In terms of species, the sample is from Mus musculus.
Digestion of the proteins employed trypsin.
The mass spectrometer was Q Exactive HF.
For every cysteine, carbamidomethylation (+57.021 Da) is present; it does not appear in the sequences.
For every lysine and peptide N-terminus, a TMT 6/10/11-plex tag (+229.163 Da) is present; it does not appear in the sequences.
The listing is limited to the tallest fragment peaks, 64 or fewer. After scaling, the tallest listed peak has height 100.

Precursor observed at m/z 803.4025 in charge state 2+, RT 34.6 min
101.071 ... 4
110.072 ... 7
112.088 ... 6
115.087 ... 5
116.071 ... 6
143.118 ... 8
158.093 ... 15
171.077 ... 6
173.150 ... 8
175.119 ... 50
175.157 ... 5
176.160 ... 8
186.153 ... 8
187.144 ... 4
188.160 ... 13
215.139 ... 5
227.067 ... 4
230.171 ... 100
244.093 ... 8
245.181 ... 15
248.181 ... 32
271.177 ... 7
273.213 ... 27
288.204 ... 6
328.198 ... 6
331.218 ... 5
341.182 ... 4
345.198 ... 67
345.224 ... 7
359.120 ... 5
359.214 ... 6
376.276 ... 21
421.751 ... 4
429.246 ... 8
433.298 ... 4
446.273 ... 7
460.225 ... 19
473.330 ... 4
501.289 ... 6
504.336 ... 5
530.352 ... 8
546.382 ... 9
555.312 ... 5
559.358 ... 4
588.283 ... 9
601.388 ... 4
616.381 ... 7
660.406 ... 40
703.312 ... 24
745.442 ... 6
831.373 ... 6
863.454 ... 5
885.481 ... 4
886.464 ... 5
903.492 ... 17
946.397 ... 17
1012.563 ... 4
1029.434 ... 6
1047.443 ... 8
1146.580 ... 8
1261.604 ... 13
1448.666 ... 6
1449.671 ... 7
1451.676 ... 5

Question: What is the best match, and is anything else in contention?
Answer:
* N[Deamidated]DQDQDTITGLR	0.99

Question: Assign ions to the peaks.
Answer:
  230.171 intact tag
  345.198 b(1)
  175.119 y(1)
  660.406 y(6)
  703.312 b(4)
  460.225 b(2)
  946.397 b(6)
  903.492 y(8)
  158.093 y(1)-NH3
  1261.604 y(11)
  588.283 b(3)
  429.246 y(4)-NH3
  244.093 internal DQ
  1146.580 y(10)
  1047.443 b(7)
  271.177 y(2)-NH3
  345.224 y(3)
  446.273 y(4)
  112.088 R-NH3 immonium
  328.198 y(3)-NH3
  1029.434 b(7)-H2O
  831.373 b(5)
  288.204 y(2)
  215.139 internal TI
  886.464 y(8)-NH3
  359.120 internal DQD
  559.358 y(5)
  885.481 y(8)-H2O
  187.144 internal TI-CO
  101.071 Q immonium

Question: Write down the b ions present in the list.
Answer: b1, b2, b3, b4, b5, b6 and b7.